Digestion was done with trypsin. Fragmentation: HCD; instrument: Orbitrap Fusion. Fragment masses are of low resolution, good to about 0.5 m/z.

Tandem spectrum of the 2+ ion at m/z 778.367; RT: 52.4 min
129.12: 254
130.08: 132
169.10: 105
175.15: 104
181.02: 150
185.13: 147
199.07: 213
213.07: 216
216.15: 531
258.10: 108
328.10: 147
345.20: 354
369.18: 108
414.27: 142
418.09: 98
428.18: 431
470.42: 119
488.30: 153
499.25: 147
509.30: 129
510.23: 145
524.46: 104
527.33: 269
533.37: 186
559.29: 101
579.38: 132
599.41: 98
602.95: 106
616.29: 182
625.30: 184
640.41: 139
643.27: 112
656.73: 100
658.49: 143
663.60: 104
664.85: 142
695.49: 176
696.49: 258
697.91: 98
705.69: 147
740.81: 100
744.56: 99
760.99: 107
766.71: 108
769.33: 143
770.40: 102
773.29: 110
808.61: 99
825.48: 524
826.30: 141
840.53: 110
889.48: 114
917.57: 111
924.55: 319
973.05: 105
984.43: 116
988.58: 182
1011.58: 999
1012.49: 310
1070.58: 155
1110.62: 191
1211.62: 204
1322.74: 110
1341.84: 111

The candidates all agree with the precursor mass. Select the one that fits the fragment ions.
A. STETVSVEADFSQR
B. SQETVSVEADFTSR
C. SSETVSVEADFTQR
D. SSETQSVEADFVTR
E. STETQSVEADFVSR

B.

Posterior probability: 99%
Peak labels: [(1011.58, "y9"), (216.15, "b2"), (825.48, "y7"), (428.18, "b4-H2O"), (345.20, "b3"), (924.55, "y8"), (1012.49, "y9 iso1"), (527.33, "b5-H2O"), (696.49, "y6"), (199.07, "b2-NH3"), (1211.62, "y11"), (1110.62, "y10"), (625.30, "y5"), (328.10, "b3-NH3"), (510.23, "y4"), (769.33, "prec-H2O^2+"), (826.30, "y7 iso1"), (1322.74, "y12-H2O"), (175.15, "y1")]